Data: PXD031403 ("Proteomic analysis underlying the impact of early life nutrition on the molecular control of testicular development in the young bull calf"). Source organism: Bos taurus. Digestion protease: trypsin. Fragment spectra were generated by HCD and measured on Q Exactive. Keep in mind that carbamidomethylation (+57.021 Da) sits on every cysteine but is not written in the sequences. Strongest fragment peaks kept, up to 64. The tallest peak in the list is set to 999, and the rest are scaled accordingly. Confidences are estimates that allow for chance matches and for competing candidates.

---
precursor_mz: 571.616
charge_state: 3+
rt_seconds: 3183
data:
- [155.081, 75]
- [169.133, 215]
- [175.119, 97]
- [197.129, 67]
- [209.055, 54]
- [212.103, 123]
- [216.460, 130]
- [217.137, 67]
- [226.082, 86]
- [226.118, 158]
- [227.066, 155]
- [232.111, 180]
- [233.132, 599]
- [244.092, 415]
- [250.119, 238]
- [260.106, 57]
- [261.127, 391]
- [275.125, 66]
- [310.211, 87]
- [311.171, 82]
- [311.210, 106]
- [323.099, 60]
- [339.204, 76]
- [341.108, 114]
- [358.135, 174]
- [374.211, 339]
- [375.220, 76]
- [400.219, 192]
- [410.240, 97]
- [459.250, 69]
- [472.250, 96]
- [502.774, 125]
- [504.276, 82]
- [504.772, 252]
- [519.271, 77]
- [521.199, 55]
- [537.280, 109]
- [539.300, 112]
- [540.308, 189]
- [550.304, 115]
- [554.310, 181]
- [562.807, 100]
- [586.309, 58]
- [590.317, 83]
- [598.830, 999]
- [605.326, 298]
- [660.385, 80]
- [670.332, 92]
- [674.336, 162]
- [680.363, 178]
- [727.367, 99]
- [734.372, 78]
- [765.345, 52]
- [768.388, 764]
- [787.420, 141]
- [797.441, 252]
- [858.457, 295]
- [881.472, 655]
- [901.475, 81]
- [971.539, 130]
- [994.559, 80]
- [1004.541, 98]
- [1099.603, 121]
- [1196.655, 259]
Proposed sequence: CVLSSEHDSILPAER 0.90
Mods: only the fixed ones; Chemical formula: C71H117N21O26S; Monoisotopic mass: 1711.8199 Da; Share of listed intensity explained: 12%; Backbone bonds with an ion: 4 of 14; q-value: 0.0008; Protein: Uncharacterized protein MGC140080 (MGC140080, Q1LZH4); Location: 68-82; Organism: Bos taurus; Order not fixed by the main ion series: C1-V2, L3-E6, H7-L11, P12-E14
Fragment matches: y1 at 175.12 | y4 at 472.25 | y9^2 at 519.27 | y13^2 at 727.37 | b2 at 260.11 | y14-NH3^2 at 768.39 | a2 at 232.11
Likely interfering peptide: M[Oxidation]LLYTEVTR (2+, m/z 571.30): b2 at 261.13 | b3 at 374.21 | y4 at 504.28 | y5 at 605.33 | y7 at 881.47 | y8 at 994.56